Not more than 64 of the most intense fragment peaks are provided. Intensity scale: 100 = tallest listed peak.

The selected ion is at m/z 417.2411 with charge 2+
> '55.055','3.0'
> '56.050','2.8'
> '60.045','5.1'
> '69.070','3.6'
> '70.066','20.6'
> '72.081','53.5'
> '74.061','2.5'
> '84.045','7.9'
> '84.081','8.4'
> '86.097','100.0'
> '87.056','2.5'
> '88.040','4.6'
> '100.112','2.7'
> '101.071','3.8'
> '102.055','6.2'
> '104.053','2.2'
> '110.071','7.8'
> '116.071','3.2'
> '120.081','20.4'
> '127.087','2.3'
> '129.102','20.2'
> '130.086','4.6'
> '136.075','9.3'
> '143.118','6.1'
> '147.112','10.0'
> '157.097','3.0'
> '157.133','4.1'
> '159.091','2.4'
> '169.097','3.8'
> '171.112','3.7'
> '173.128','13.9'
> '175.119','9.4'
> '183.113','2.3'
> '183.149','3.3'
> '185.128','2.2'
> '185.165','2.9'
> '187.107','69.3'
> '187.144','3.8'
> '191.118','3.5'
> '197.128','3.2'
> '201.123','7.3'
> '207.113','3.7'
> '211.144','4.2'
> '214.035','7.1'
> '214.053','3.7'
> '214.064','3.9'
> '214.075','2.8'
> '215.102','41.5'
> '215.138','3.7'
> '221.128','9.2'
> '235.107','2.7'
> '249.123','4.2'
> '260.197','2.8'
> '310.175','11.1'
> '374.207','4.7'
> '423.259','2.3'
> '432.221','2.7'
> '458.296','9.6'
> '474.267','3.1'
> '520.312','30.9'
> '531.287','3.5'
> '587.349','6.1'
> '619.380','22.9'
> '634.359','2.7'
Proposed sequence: DVVPLYK
Posterior probability: 98%
Next best: none close
Theoretical neutral mass: 832.4695 Da
Bonds covered: 5 of 6
Organism: Cryptococcus neoformans
Residues the ladder does not order: D1-V2
Identified fragments: imm(P) 70.066, imm(V) 72.081, imm(K-NH3) 84.081, imm(L/I) 86.097, a1+ 88.040, y1-H2O+ 129.102, y1-NH3+ 130.086, imm(Y) 136.075, y1+ 147.112, int. PL-CO 183.149, a2+ 187.107, int. VP 197.128, int. PL 211.144, b2+ 215.102, y2+ 310.175, int. PLY 374.207, y3+ 423.259, y4+ 520.312, y5+ 619.380

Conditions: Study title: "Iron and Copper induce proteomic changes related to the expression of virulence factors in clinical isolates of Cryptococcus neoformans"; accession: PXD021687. Organism: Cryptococcus neoformans VNI. The sample: strain: clinical isolate 2807 (VNI); material: cytoplasmic protein extract of yeast cells; medium: minimal medium. Digestion was done with trypsin. The instrument used was Q Exactive HF.